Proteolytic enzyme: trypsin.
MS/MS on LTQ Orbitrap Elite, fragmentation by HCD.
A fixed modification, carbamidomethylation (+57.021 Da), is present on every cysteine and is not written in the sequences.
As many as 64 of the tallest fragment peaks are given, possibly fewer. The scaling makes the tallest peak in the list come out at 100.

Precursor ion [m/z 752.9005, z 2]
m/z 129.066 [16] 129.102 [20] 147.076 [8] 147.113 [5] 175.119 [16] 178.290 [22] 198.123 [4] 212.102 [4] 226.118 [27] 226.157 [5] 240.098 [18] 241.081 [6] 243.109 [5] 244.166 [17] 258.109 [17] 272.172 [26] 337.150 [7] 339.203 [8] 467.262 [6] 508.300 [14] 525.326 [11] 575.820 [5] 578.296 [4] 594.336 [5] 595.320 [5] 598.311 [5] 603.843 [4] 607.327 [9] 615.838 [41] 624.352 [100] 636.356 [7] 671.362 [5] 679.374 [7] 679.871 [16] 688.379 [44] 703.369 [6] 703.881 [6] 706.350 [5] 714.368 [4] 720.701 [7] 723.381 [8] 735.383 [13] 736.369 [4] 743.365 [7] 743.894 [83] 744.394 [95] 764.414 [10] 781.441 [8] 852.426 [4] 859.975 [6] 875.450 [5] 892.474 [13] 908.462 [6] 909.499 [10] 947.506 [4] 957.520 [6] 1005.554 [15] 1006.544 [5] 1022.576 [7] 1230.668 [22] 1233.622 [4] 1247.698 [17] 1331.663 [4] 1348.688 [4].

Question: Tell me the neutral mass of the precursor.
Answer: 1503.786 Da, obtained as 2 × (m/z − 1.00728).

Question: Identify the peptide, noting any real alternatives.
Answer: EQPQLQQQPRPR, 0.99

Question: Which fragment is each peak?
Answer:
175.12  y(1)
198.12  internal QP-CO
226.12  internal QP
240.10  b(2)-H2O
241.08  b(2)-NH3
258.11  b(2)
272.17  y(2)
337.15  b(3)-H2O
339.20  internal PQL
467.26  internal QPQL
508.30  y(4)-NH3
525.33  y(4)
575.82  y(9)++
578.30  b(5)-H2O
595.32  internal PQLQQ
615.84  y(10)-NH3++
624.35  y(10)++
636.36  y(5)-NH3
679.87  y(11)-NH3++
688.38  y(11)++
706.35  b(6)-H2O
723.38  internal PQLQQQ
743.89  p-H2O++
744.39  p-NH3++
764.41  y(6)-NH3
781.44  y(6)
852.43  b(7)
892.47  y(7)-NH3
909.50  y(7)
1005.55  y(8)-NH3
1022.58  y(8)
1230.67  y(10)-NH3
1233.62  b(10)
1247.70  y(10)

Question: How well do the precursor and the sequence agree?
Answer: Against the calculated m/z of 752.9026, the error is -2.8 ppm.

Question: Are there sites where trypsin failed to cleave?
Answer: The peptide contains none.

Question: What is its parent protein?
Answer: Hydroxysteroid dehydrogenase-like protein 2 (Hsdl2, Q2TPA8), residues 351 to 362.